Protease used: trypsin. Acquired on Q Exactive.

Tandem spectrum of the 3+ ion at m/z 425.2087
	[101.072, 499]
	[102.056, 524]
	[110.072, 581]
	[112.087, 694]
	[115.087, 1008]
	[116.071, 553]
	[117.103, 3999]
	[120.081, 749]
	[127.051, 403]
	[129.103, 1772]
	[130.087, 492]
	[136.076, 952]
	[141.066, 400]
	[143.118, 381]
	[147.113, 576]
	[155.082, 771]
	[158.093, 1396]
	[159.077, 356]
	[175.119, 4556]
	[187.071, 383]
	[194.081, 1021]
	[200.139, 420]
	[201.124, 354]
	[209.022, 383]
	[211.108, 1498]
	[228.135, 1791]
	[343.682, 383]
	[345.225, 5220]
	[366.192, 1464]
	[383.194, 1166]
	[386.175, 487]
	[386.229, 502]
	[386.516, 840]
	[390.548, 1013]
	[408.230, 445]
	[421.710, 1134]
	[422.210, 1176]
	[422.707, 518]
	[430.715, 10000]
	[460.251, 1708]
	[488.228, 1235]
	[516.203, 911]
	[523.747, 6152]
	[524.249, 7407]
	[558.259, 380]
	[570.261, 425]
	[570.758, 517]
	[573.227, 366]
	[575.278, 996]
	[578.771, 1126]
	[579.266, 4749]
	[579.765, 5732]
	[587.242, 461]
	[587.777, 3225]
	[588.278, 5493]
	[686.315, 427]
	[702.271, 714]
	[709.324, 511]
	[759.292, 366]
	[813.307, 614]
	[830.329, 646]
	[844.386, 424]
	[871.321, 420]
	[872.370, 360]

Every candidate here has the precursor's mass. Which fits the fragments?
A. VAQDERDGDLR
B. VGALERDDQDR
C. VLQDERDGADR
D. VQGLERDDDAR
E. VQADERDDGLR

E, VQADERDDGLR.

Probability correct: 0.99
What each peak is: 101.072 is immonium Q, 102.056 is immonium E, 112.087 is immonium R-NH3, 158.093 is y1-NH3, 159.077 is int AD-CO, 175.119 is y1, 187.071 is int AD, 200.139 is a2, 211.108 is b2-NH3, 228.135 is b2, 345.225 is y3, 366.192 is y6++, 421.710 is y7-H2O++, 422.210 is y7-H2O++ 13C, 430.715 is y7++, 460.251 is y4, 488.228 is y8++, 516.203 is int DERD, 523.747 is y9++, 524.249 is y9++ 13C, 575.278 is y5, 578.771 is y10-H2O++, 579.266 is y10-NH3++, 579.765 is y10-NH3++ 13C, 587.777 is y10++